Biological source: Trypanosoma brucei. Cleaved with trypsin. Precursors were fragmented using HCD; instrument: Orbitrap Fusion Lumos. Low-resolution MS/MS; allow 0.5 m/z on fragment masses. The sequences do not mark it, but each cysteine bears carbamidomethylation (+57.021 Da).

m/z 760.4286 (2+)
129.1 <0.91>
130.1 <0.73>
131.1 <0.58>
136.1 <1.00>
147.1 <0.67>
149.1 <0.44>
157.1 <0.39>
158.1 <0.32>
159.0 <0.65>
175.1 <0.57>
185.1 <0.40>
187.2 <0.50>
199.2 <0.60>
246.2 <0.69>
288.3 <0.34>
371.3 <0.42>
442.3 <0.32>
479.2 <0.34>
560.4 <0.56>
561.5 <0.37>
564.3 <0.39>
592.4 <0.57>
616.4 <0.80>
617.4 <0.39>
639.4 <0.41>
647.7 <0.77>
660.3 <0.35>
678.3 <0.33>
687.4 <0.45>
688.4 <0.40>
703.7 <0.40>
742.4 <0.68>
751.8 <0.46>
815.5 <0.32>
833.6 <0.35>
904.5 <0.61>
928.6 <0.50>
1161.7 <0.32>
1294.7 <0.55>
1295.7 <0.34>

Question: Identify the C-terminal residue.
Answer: Lysine, i.e. K.

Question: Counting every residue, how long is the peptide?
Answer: It contains 14 residues.

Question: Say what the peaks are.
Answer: 147.1 -> y1 +K, 246.2 -> y2 +V, 616.4 -> y5 +PCI, 687.4 -> y6 +A, 815.5 -> y7 +Q, 928.6 -> y8 +L, 592.4 -> b6, 833.6 -> b8 +LQ, 904.5 -> b9 +A, 1161.7 -> b11 +PC, 129.1 -> y1-H2O, 199.2 -> a2, 751.8 -> p-H2O^2+, 617.4 -> y5 iso1

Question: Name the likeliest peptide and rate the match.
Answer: LLGNGHLQAPCIVK
Reliability: firm, 99%
Runners-up: none in contention

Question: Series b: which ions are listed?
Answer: b6, b8, b9 and b11.

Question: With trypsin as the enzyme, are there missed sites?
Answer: None.